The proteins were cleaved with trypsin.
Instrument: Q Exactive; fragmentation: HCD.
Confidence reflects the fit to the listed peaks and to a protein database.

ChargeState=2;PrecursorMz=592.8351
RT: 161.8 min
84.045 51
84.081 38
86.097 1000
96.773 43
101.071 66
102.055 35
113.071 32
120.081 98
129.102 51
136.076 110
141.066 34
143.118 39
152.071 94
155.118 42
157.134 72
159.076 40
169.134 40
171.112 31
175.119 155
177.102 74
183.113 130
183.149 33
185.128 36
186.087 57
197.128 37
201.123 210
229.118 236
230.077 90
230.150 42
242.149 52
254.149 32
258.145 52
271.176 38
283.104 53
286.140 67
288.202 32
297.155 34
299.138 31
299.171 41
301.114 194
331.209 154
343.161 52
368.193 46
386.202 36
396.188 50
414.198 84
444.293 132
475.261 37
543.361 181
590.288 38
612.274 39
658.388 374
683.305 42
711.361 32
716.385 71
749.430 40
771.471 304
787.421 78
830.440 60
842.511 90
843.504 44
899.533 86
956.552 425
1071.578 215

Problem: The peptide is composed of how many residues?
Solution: Number of residues: 12.

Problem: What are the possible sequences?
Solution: LDGGALDVLGVR
Match probability: 0.99
Alternatives: none close

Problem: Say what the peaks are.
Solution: imm. L/I (86.097) | internal LG-CO (143.118) | internal AL-CO (157.134) | internal LG (171.112) | y1 (175.119) | internal AL (185.128) | internal GGA (186.087) | a2 (201.123) | b2 (229.118) | internal DGG (230.077) | internal GAL (242.149) | a3 (258.145) | b3 (286.140) | internal GGAL (299.171) | internal DGGA (301.114) | y3 (331.209) | b4 (343.161) | a5 (386.202) | b5-H2O (396.188) | b5 (414.198) | y4 (444.293) | y5 (543.361) | y6 (658.388) | y7 (771.471) | y8 (842.511) | y9 (899.533) | y10 (956.552) | y11 (1071.578)

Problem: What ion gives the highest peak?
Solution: You are looking at imm. L/I at m/z 86.097, which corresponds to the immonium ion of leucine or isoleucine.

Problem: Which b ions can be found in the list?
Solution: b2, b3, b4 and b5.

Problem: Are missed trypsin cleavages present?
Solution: No site was missed.

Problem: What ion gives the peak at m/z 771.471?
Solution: mz=771.471; ion=y7; description=the last 7 residues (LDVLGVR), charge 1+